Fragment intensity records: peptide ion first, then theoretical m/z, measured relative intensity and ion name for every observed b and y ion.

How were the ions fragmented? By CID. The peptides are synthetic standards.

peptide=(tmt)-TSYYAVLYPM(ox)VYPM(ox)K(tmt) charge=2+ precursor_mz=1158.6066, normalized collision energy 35
376.276 = 9 = y1
418.250 = 2 = b2
563.796 = 2 = y7^2+
581.313 = 6 = b3
620.364 = 26 = y3
645.327 = 1 = y8^2+
744.377 = 17 = b4
783.427 = 11 = y4
786.922 = 2 = y11^2+
815.414 = 36 = b5
868.454 = 1 = y12^2+
882.496 = 4 = y5
914.482 = 67 = b6
949.985 = 1 = y13^2+
1027.566 = 100 = b7
1029.531 = 33 = y6
1190.630 = 82 = b8
1287.682 = 1 = b9
1289.647 = 22 = y8
1402.731 = 13 = y9
1434.718 = 1 = b10
1501.800 = 3 = y10
1533.786 = 2 = b11
1696.849 = 3 = b12
1735.900 = 1 = y12

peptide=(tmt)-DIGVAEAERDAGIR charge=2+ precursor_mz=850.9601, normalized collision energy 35
345.197 = 12 = b1
416.262 = 29 = y4
444.238 = 2 = y8^2+
458.281 = 9 = b2
515.303 = 3 = b3
531.289 = 6 = y5
544.278 = 2 = y10^2+
585.819 = 3 = b9^2+
593.812 = 2 = y11^2+
614.371 = 5 = b4
622.323 = 4 = y12^2+
643.333 = 3 = b10^2+
678.865 = 100 = y13^2+
685.408 = 5 = b5
687.390 = 8 = y6
707.362 = 3 = b12^2+
763.904 = 9 = b13^2+
814.451 = 10 = b6
816.432 = 2 = y7
885.488 = 2 = b7
887.469 = 6 = y8
1014.531 = 9 = b8
1016.512 = 2 = y9
1087.549 = 3 = y10
1170.632 = 3 = b9
1186.617 = 1 = y11
1243.639 = 5 = y12
1285.659 = 31 = b10
1356.696 = 4 = b11
1526.801 = 6 = b13

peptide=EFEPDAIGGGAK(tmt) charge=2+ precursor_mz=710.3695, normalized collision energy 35
376.276 = 46 = y1
401.753 = 3 = y7^2+
406.161 = 5 = b3
447.313 = 10 = y2
459.266 = 2 = y8^2+
503.214 = 3 = b4
504.334 = 9 = y3
507.793 = 71 = y9^2+
561.356 = 19 = y4
572.314 = 13 = y10^2+
618.377 = 100 = y5
645.848 = 14 = y11^2+
689.278 = 69 = b6
731.461 = 19 = y6
802.498 = 41 = y7
859.383 = 7 = b8
916.405 = 6 = b9
917.525 = 5 = y8
973.426 = 5 = b10
1014.578 = 22 = y9
1044.463 = 20 = b11
1143.621 = 2 = y10

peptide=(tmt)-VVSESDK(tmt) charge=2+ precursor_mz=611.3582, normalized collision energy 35
329.239 = 49 = b1
376.276 = 100 = y1
397.708 = 1 = y5^2+
428.307 = 34 = b2
447.243 = 3 = y6^2+
491.303 = 10 = y2
515.339 = 17 = b3
578.335 = 61 = y3
644.382 = 25 = b4
707.377 = 11 = y4
731.414 = 14 = b5
794.409 = 53 = y5
846.441 = 98 = b6
893.478 = 76 = y6

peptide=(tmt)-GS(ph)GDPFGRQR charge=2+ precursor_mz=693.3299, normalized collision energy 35
287.192 = 2 = b1
303.178 = 1 = y2
380.714 = 1 = y6^2+
454.190 = 3 = b2
459.279 = 1 = y3
626.238 = 62 = b4
663.369 = 9 = y5
760.421 = 100 = y6
875.448 = 1 = y7
932.470 = 6 = y8
1211.541 = 2 = b9

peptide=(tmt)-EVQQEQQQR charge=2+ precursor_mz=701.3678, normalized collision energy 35
303.178 = 3 = y2
359.213 = 100 = b1
408.702 = 3 = y6^2+
431.236 = 28 = y3
458.281 = 59 = b2
472.731 = 24 = y7^2+
522.265 = 28 = y8^2+
559.295 = 45 = y4
586.340 = 72 = b3
688.337 = 28 = y5
714.398 = 31 = b4
816.396 = 21 = y6
843.441 = 62 = b5
944.454 = 48 = y7
971.500 = 24 = b6
1043.523 = 21 = y8
1099.558 = 17 = b7
1227.617 = 28 = b8